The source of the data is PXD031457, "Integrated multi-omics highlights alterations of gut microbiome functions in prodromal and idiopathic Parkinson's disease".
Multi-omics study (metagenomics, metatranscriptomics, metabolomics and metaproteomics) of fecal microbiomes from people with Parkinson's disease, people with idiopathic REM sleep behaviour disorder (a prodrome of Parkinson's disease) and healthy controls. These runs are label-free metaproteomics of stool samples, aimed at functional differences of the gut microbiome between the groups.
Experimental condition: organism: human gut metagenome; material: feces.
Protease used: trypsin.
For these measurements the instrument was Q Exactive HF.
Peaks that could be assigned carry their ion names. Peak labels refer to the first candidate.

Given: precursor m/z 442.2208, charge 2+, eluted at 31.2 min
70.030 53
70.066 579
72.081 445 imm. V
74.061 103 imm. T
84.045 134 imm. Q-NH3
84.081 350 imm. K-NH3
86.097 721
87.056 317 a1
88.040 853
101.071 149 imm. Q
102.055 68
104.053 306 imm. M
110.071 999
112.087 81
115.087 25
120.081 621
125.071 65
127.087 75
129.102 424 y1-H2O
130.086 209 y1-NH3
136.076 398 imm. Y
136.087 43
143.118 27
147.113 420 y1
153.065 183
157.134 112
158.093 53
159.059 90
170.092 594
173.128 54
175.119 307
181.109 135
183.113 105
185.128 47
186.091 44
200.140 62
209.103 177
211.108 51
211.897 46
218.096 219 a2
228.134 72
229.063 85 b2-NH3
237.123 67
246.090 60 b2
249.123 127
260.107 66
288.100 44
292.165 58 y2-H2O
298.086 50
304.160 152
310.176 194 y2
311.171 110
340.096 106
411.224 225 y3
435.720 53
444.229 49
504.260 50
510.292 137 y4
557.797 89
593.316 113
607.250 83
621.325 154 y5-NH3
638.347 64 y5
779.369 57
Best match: NMQVTYK, firm
Mods: none | Error: +0.1 ppm | Matched intensity: 37% | Neutral mass: 882.427 Da | Order not fixed by the main ion series: N1-M2